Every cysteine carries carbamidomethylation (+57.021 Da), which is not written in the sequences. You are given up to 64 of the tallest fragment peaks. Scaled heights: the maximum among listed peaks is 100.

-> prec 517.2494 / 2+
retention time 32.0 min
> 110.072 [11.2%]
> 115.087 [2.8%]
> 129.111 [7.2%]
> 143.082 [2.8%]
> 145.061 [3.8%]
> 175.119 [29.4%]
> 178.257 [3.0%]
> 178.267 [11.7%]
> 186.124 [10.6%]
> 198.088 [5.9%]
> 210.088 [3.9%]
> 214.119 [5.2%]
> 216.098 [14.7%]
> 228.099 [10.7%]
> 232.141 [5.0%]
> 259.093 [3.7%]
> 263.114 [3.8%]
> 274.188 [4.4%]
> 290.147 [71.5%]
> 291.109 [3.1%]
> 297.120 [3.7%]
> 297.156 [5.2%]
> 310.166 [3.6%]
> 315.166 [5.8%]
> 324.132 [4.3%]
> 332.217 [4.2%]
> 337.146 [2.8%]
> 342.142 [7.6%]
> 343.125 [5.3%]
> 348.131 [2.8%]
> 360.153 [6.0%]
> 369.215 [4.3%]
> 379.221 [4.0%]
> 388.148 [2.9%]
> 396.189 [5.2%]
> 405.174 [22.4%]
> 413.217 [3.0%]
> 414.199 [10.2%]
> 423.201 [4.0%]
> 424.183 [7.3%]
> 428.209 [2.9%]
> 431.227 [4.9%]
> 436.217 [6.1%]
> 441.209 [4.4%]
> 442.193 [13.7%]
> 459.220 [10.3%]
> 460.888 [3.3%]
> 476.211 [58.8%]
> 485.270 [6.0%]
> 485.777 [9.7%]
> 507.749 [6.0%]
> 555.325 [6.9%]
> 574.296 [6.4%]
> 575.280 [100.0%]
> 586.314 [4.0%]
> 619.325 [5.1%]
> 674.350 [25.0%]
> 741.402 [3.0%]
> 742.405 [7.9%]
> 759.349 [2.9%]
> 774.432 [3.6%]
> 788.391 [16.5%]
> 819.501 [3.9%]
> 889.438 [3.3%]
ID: GSTNVVAN(+0.98)DR (0.99)
Explained intensity: 70% | Bond coverage: 8 of 9 | Source protein: Glutamate synthase small subunit protein (gltD, Q2K4B5) | Residues: 427-436 | Organism: Rhizobium etli | Order taken from the database: G1-S2
What each peak is: b(2) at 145.061, y(1) at 175.119, internal-NV-28 at 186.124, internal-TN-18 at 198.088, internal-NV at 214.119, internal-TN at 216.098, b(3)-18 at 228.099, y(2) at 290.147, internal-TNV-18 at 297.156, internal-TNV at 315.166, b(4)-18 at 342.142, b(4)-17 at 343.125, b(4) at 360.153, y(3)-17 at 388.148, y(3) at 405.174, a(5) at 431.227, y(8)-18(2+) at 436.217, b(5)-18 at 441.209, b(5)-17 at 442.193, b(5) at 459.220, y(4) at 476.211, y(5) at 575.280, y(6) at 674.350, y(7) at 788.391, y(8) at 889.438

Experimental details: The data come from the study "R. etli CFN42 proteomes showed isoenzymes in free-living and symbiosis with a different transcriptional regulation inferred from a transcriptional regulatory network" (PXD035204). The sample is from Rhizobium etli CFN 42. Recorded for this sample: strain: CFN42; material: free-living cells; setting: free-living culture; time: 6 h growth; medium: minimal medium with ammonium chloride and succinate. Peptides were produced with trypsin as the protease. The instrument was LTQ, and the fragmentation method was HCD.